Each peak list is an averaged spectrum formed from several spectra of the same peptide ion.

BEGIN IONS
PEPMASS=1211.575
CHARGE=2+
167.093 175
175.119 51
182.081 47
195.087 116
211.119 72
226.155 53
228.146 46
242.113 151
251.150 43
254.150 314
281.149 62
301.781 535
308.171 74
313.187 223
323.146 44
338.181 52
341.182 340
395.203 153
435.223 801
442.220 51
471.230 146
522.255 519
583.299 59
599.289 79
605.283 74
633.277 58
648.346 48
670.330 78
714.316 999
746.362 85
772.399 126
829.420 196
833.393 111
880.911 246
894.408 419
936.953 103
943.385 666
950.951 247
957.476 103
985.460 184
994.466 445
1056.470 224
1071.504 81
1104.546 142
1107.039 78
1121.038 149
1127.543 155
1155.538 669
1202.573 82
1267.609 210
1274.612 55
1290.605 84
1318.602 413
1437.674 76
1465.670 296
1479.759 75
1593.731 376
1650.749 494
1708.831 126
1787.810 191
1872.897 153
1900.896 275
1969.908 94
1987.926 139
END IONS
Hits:
  ARNEQDGGDLVYFQGHISPGVY (very high)
Chemical formula: C107H156N30O35; Calculated mass: 2421.1349 Da; Share of listed intensity explained: 85%; Cleavages seen: 16 of 21; Protein: Pyruvate dehydrogenase E1 component (aceE, P0AFG8); Taxon: Escherichia coli; Order not fixed by the main ion series: A1-R2, N3-E4, G7-D9, P19-G20
Annotation: GH-CO internal = 167.093, y_1 = 182.081, GH internal = 195.087, b_2-NH3 = 211.119, b_2 = 228.146, SPG internal = 242.113, HI internal = 251.150, PGV internal = 254.150, y_2 = 281.149, GHI internal = 308.171, QGH internal = 323.146, HIS internal = 338.181, SPGV internal = 341.182, GHIS internal = 395.203, y_4 = 435.223, b_4 = 471.230, y_5 = 522.255, b_5 = 599.289, b_6 = 714.316, y_7 = 772.399, y_8 = 829.420, b_16++ = 894.408, b_9 = 943.385, b_17++ = 950.951, y_9 = 957.476, b_18-H2O++ = 985.460, b_18++ = 994.466, b_10 = 1056.470, b_20++ = 1071.504, y_10 = 1104.546, b_21++ = 1121.038, a_11 = 1127.543, b_11 = 1155.538, precursor-H2O++ = 1202.573, y_11 = 1267.609, a_12 = 1290.605, b_12 = 1318.602, a_13 = 1437.674, b_13 = 1465.670, y_13 = 1479.759, b_14 = 1593.731, b_15 = 1650.749, y_16 = 1708.831, b_16 = 1787.810, a_17 = 1872.897, b_17 = 1900.896, b_18-H2O = 1969.908, b_18 = 1987.926

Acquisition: The sample was obtained from Escherichia coli. Fragmentation by HCD.